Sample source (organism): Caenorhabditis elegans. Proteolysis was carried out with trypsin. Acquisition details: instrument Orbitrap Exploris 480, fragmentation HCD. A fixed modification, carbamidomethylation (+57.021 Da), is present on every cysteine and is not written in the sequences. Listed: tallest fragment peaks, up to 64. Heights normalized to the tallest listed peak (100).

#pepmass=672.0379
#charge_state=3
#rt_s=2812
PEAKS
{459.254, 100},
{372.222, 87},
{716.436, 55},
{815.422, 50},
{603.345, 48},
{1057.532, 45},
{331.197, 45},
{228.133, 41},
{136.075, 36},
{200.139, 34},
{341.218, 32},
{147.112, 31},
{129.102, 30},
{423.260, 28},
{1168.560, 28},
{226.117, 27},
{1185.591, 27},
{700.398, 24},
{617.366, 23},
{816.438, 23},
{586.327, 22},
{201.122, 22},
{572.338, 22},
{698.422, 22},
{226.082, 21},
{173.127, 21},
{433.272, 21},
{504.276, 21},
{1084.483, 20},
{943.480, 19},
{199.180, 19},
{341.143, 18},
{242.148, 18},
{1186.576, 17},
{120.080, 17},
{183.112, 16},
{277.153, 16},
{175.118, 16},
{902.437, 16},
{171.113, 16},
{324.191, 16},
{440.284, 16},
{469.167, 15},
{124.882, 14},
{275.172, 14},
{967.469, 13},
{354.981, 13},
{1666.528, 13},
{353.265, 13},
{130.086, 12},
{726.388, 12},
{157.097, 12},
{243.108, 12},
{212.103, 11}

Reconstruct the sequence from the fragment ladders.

Precursor (3+) at m/z 672.0379: neutral mass 2013.092 Da.

From a start of water plus a proton (19.018), the y ions read from the C-terminal end:
y1 147.112: +128.094 = K
y2 275.172: +128.060 = Q
y3 372.222: +97.050 = P
y4 459.254: +87.032 = S
y5 572.338: +113.084 = L/I
y6 700.398: +128.060 = Q
y7 815.422: +115.024 = D
y8 943.480: +128.058 = Q
y9 1057.532: +114.052 = N
y10 1185.591: +128.059 = Q
Step from the last y ion to MH+: 828.51 = an unread stretch

b series (read from the N-terminus; start 1.007, a proton):
b2 228.133: +227.126 = possibly A + R, or L/I + N, or Q + V
b3 341.218: +113.085 = L/I
b4 440.284: +99.066 = V
b5 603.345: +163.061 = Y
b6 716.436: +113.091 = L/I

From b 716.436, y 1185.591 and the neutral mass: 113.08 = L/I

So far the sequence reads (227.126 Da)LVYLLQNQDQLSPQK, with masses in place of the unread parts. Each L may be isoleucine.

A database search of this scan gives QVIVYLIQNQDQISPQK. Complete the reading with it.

- QV: calculated 227.127, observed 227.126
Total: 2013.089 Da calculated, 2013.092 Da from the precursor.

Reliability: 0.99
Matched peaks:
- 459.254: y4
- 372.222: y3
- 716.436: b6
- 815.422: y7
- 603.345: b5
- 1057.532: y9
- 228.133: b2
- 136.075: imm(Y)
- 200.139: a2
- 341.218: b3
- 147.112: y1
- 129.102: y1-H2O
- 423.260: b4-NH3
- 1168.560: y10-NH3
- 226.117: int(PQ)
- 1185.591: y10
- 700.398: y6
- 586.327: b5-NH3
- 201.122: int(IS)
- 572.338: y5
- 698.422: b6-H2O
- 173.127: int(IS-CO)
- 943.480: y8
- 242.148: int(IQ)
- 183.112: int(IS-H2O)
- 277.153: int(YL)
- 324.191: b3-NH3
- 440.284: b4
- 275.172: y2
- 130.086: y1-NH3
- 243.108: int(QN)